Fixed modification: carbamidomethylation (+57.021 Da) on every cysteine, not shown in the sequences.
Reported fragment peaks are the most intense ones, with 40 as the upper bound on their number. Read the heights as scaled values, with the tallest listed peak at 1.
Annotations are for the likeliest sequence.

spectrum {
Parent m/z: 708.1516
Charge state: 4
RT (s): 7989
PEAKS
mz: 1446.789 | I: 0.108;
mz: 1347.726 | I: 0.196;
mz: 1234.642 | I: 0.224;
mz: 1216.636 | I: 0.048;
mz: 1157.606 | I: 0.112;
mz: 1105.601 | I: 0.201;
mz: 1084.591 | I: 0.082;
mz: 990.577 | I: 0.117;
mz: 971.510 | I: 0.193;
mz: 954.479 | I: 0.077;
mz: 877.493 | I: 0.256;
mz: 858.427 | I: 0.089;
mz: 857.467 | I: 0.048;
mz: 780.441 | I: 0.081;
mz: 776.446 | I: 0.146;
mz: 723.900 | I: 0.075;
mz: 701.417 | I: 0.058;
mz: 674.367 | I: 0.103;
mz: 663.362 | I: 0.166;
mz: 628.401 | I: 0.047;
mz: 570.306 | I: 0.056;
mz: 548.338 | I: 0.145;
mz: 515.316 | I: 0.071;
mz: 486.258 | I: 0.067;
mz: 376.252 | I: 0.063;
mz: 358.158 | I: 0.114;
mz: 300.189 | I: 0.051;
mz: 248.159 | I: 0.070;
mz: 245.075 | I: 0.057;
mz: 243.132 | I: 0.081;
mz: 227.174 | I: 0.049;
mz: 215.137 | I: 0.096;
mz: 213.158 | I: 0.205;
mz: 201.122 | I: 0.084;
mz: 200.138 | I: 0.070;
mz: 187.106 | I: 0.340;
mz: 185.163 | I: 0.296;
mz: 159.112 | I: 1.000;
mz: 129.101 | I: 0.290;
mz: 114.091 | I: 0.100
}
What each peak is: {"129.101": "y1-H2O", "159.112": "a2", "185.163": "int(VL-CO)", "187.106": "b2", "200.138": "int(AK)", "201.122": "int(LS)", "213.158": "int(VL)", "215.137": "int(LT)", "227.174": "int(II)", "243.132": "int(LE)", "245.075": "int(ED)", "248.159": "y2", "300.189": "b3", "358.158": "int(LED)", "376.252": "y3", "548.338": "y5", "570.306": "b11-H2O^2", "663.362": "y6", "674.367": "y12^2", "701.417": "b7", "723.900": "y13^2", "776.446": "y7", "780.441": "y14^2", "877.493": "y8", "990.577": "y9", "1105.601": "y10", "1157.606": "b11", "1216.636": "y11-H2O", "1234.642": "y11", "1347.726": "y12", "1446.789": "y13"}
Candidate peptides:
#1 SVLSSKVIDNNIIVLEDLTLDTAKTK, confident, 99%
PTMs: none; Molecular formula: C124H217N31O43; Precursor error: +0.9 ppm; Share of listed intensity explained: 86%; Taxon: Bacillus subtilis; Measured neutral mass: 2828.577 Da; Order taken from the database: S1-V2, S4-V7, I8-N11, T22-A23, T25-K26

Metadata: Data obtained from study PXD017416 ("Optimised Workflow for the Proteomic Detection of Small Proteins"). Sampled organism(s): Bacillus subtilis subsp. subtilis str. 168. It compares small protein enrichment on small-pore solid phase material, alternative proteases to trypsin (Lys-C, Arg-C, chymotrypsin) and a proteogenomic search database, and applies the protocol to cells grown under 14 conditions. Sample conditions: strain: 168 trp+; material: cells (intracellular proteins); extract: Lys-C digest; method: Q Exactive, HCD. Digestion was done with trypsin. Fragmentation method: HCD.